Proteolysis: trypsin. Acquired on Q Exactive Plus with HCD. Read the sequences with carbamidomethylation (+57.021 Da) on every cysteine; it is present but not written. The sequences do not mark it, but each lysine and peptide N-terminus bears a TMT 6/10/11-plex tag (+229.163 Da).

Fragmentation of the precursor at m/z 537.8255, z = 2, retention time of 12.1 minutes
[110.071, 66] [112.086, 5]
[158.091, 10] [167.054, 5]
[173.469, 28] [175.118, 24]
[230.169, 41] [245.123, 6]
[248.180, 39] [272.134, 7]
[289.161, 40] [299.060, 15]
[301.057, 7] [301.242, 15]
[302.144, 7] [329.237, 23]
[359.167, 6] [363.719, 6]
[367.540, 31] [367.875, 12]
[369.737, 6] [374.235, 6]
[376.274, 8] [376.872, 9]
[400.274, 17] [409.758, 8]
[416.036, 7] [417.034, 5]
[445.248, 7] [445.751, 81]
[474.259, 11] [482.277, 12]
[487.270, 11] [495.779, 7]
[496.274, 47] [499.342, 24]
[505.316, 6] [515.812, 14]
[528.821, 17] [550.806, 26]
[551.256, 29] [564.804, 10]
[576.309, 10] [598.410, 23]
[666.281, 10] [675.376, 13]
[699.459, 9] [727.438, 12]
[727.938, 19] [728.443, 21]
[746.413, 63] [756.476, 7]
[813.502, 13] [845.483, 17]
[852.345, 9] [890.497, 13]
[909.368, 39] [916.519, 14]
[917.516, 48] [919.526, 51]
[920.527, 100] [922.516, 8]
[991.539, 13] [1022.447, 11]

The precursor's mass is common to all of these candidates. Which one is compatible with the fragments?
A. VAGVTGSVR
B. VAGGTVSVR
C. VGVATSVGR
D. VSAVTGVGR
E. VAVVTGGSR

Choice E (VAVVTGGSR).

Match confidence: very strong
Annotation: [(175.118, "y(1)"), (576.309, "y(6)"), (675.376, "y(7)"), (746.413, "y(8)"), (329.237, "b(1)"), (400.274, "b(2)"), (499.342, "b(3)"), (598.410, "b(4)"), (699.459, "b(5)"), (756.476, "b(6)"), (813.502, "b(7)"), (158.091, "y(1)-NH3"), (245.123, "y(2)-NH3"), (302.144, "y(3)-NH3"), (359.167, "y(4)-NH3"), (301.242, "a(1)"), (528.821, "parent-H2O^2"), (112.086, "imm R-NH3"), (230.169, "cleaved tag")]